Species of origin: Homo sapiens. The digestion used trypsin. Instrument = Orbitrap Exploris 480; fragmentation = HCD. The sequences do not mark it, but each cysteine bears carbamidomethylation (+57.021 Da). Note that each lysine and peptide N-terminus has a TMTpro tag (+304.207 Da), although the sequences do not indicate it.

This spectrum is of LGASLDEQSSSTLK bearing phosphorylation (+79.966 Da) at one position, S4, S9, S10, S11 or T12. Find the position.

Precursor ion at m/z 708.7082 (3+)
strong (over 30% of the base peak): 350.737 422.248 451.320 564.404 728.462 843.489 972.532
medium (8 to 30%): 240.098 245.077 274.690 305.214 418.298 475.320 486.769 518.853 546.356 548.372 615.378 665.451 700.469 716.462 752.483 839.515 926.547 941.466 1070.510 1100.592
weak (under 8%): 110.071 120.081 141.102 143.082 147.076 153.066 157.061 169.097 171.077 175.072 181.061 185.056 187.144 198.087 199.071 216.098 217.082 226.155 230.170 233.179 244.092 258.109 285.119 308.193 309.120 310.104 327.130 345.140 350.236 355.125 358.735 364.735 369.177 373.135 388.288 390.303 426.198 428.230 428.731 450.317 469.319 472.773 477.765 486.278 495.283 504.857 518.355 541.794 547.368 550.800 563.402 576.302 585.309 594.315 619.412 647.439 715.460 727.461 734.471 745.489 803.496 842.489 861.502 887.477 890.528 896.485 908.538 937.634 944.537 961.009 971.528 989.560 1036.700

The location is S4: LGAS(+79.97)LDEQSSSTLK. Compatible with y6 at 926.547, b6 at 941.466 and b7 at 1070.510: S4. Not compatible: S9. y5 at 839.515, y6 at 926.547 and b6 at 941.466 can be explained by S4 but not by S10. Evidence: y4 at 752.483, y5 at 839.515 and y6 at 926.547. Fits S4. Does not fit S11.

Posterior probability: 0.99
Ion assignments: int SS-CO = 147.076, int SS-H2O = 157.061, int SS = 175.072, int QS-H2O = 198.087, int QS = 216.098, int DE-CO = 217.082, int EQ-H2O = 240.098, int DE = 245.077, int EQ = 258.109, cleaved tag = 305.214, int EQS-H2O = 327.130, int EQS = 345.140, int DEQ-H2O = 355.125, int DEQ = 373.135, a1 = 390.303, b1 = 418.298, y1 = 451.320, b2 = 475.320, b3 = 546.356, y2 = 564.404, b4-H3PO4 = 615.378, y3-H2O = 647.439, y3 = 665.451, b5-H3PO4 = 728.462, y4-H2O = 734.471, y4 = 752.483, y5 = 839.515, b6-H3PO4 = 843.489, y6-H2O = 908.538, y6 = 926.547, b6 = 941.466, b7-H3PO4 = 972.532, b7 = 1070.510, b8-H3PO4 = 1100.592